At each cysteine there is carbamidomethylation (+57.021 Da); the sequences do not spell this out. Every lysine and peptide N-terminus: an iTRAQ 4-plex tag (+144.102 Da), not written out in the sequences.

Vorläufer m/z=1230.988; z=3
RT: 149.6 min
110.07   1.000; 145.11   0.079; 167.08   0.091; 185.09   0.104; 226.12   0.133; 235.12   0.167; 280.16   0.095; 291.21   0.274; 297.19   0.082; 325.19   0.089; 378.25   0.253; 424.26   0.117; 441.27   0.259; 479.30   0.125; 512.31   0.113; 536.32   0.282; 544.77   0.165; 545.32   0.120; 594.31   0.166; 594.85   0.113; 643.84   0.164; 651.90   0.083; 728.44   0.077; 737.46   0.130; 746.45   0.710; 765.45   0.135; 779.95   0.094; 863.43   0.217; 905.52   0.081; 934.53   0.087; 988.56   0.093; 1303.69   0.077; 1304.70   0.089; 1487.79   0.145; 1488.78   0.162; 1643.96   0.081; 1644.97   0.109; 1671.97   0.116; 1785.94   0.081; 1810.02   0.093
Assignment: RAS(+79.97)AGPVPGAVVIAEGLHPSLPSPTGNSTPLGTSK, 99%
Modifications: phosphorylation on S3; Chemical formula: C153[13C]6H265N44[15N]2O52P; Calculated monoisotopic mass: 3689.9386 Da; Matched intensity: 86%; Backbone bonds with an ion: 13 of 34; Protein: TBC1 domain family member 10B (Tbc1d10b, Q8BHL3); Species: Mus musculus
Ions assigned: 110.07 imm. H, 145.11 tag ion, 167.08 int(PS-H2O), 185.09 int(PS), 226.12 int(AGP), 235.12 int(HP), 291.21 y1, 325.19 int(AGPV), 378.25 y2, 424.26 y7++, 441.27 b3-H3PO4, 479.30 y3, 512.31 b4-H3PO4, 536.32 y4, 544.77 b10++, 545.32 b11-H3PO4++, 594.31 b11++, 594.85 b12-H3PO4++, 643.84 b12++, 728.44 y6-H2O, 746.45 y6, 765.45 b7-H3PO4, 779.95 b16-H3PO4++, 863.43 b7, 934.53 y8, 1303.69 y12, 1304.70 y12 isotope, 1487.79 y14, 1488.78 y14 isotope, 1671.97 b17-H3PO4

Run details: Organism of origin: Mus musculus. Experimental condition: material: primary astrocytes; extract: singly phosphorylated peptides; fraction: 2. Proteolysis: trypsin. Instrument = Q Exactive.